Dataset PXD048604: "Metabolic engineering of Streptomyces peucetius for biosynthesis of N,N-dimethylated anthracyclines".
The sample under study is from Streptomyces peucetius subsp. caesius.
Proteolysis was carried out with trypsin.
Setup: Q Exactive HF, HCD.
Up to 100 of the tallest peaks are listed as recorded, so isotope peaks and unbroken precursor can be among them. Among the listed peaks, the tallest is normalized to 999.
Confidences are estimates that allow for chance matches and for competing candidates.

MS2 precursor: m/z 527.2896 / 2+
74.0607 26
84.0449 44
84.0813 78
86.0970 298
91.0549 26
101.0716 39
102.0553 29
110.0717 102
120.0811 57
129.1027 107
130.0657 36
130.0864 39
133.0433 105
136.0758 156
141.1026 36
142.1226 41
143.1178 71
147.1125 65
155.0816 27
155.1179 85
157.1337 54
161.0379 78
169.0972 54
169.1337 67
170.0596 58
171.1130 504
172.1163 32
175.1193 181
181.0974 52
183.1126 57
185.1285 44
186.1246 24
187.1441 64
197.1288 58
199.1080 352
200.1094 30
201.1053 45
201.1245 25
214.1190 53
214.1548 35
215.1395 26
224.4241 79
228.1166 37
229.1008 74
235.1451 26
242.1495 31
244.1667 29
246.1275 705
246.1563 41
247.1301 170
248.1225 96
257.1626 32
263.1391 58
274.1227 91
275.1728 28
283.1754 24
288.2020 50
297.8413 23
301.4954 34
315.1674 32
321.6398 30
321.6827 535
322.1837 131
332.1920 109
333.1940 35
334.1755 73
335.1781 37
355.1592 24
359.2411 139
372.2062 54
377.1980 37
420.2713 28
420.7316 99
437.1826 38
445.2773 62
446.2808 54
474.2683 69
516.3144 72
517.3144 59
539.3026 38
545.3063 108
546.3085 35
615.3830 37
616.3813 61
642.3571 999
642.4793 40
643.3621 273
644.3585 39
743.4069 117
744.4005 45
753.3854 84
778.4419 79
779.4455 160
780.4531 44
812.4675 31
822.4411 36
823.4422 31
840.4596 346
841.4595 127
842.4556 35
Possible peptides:
- GGVPTPADALR - 99%
Mods: none
Formula: C45H76N14O15
Monoisotopic mass: 1052.5615 Da
Precursor neutral mass: 1052.565 Da
Order taken from the database: G1-V3
Fragment ions: 74.0607 imm T, 86.0970 imm L/I, 175.1193 y1, 186.1246 a3, 214.1190 b3, 288.2020 y2, 321.6827 y6 2+, 322.1837 y6 2+ isotope, 355.1592 int PADA, 359.2411 y3, 372.2062 y7 2+, 420.7316 y8 2+, 474.2683 y4, 545.3063 y5, 546.3085 y5 isotope, 642.3571 y6, 643.3621 y6 isotope, 743.4069 y7, 822.4411 y8-H2O, 823.4422 y8-H2O isotope, 840.4596 y8, 841.4595 y8 isotope, 842.4556 y8 2nd isotope